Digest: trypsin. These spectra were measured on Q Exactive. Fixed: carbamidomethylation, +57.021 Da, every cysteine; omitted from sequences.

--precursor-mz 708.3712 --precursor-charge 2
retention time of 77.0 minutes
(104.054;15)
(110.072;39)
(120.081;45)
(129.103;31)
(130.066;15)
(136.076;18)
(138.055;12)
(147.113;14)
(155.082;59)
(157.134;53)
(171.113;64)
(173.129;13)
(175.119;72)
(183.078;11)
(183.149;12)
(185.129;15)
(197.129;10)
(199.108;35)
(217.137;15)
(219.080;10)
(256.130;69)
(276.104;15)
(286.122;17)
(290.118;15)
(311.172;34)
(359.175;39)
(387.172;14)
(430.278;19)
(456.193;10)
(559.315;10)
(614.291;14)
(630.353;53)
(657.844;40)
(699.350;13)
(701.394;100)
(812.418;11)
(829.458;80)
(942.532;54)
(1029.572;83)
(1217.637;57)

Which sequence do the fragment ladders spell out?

The precursor at m/z 708.3712, charge 2+, has a neutral mass of 1414.728 Da.

y ladder, read from the C-terminal end, beginning with water plus a proton (19.018):
y1 175.119: +156.101 = R
y(n) 430.278: +255.159 = a gap that may be R + V (this step gives no order)
y(n) 559.315: +129.037 = E
y(n) 630.353: +71.038 = A
y(n) 701.394: +71.041 = A
y(n) 829.458: +128.064 = Q
y(n) 942.532: +113.074 = L/I
y(n) 1029.572: +87.040 = S
y(n) 1217.637: +188.065 = a gap that may be G + M, or S + T (this step gives no order)
Spacing between the final y ion and MH+: 198.10 = a gap that may be P + T (this step gives no order)

b fragments, read from the N-terminus, starting with one proton (1.007):
b2 199.108: +198.101 = a gap that may be P + T (this step gives no order)
b3 256.130: +57.022 = G
b4 387.172: +131.042 = M

That gives <198.101>GMSLQAAE<255.159>R; these steps do not settle the rest. Leu and Ile weigh the same, so both are written L.

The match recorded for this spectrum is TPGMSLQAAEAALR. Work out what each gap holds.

- TP: calculated 198.100, observed 198.101
- AAL: calculated 255.158, observed 255.159
Total: 1414.724 Da calculated, 1414.728 Da from the precursor.

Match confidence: very high, 99%
Fragment annotation: {"y7": 701.394, "y10": 1029.572, "y8": 829.458, "y1": 175.119, "b3": 256.130, "a2": 171.113, "PG internal": 155.082, "y12": 1217.637, "y9": 942.532, "y6": 630.353, "AL-CO internal": 157.134, "y13^2": 657.844, "a4": 359.175, "b2": 199.108, "y4": 430.278, "PGM internal": 286.122, "AL internal": 185.129, "GMS internal": 276.104, "Imm-M": 104.054, "b4": 387.172, "p-H2O^2": 699.350, "y8-NH3": 812.418, "b5-H2O": 456.193, "y5": 559.315, "MS internal": 219.080}